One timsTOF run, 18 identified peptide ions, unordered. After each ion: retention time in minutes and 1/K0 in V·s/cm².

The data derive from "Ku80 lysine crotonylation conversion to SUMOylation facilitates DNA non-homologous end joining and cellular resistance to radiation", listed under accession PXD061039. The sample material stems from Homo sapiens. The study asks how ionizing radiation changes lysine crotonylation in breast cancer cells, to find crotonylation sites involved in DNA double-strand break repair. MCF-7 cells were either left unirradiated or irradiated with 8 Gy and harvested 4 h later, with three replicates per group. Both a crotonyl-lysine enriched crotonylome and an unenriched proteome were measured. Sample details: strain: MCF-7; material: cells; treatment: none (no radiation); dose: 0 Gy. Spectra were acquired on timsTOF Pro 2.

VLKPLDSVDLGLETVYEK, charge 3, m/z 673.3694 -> 1/K0 0.881, RT 61.9 min
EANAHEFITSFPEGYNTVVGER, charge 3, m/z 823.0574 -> 1/K0 0.941, RT 52.6 min
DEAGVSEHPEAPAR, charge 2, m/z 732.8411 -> 1/K0 1.010, RT 7.1 min
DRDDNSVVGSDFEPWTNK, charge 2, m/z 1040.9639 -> 1/K0 1.151, RT 43.4 min
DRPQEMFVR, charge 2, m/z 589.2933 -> 1/K0 0.907, RT 14.4 min
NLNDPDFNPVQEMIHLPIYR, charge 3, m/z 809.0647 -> 1/K0 0.956, RT 78.2 min
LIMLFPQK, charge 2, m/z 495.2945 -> 1/K0 0.842, RT 48.9 min
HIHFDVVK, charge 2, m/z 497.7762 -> 1/K0 0.849, RT 10.5 min
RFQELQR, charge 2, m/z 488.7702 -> 1/K0 0.849, RT 5.3 min
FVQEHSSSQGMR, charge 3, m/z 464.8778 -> 1/K0 0.760, RT 4.0 min
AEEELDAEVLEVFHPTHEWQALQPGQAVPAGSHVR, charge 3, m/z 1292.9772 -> 1/K0 1.225, RT 67.6 min
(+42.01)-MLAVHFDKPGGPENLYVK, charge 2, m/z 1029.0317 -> 1/K0 1.266, RT 56.8 min
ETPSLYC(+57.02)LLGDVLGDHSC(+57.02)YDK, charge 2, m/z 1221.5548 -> 1/K0 1.289, RT 82.3 min
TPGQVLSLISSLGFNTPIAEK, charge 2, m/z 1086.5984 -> 1/K0 1.240, RT 84.5 min
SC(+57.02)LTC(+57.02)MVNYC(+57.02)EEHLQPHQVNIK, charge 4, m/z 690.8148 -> 1/K0 0.941, RT 41.6 min
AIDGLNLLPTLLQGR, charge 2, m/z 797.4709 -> 1/K0 1.070, RT 81.0 min
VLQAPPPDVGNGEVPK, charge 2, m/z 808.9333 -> 1/K0 1.064, RT 27.8 min
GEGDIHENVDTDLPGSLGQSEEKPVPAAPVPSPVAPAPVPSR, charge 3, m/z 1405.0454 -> 1/K0 1.164, RT 53.5 min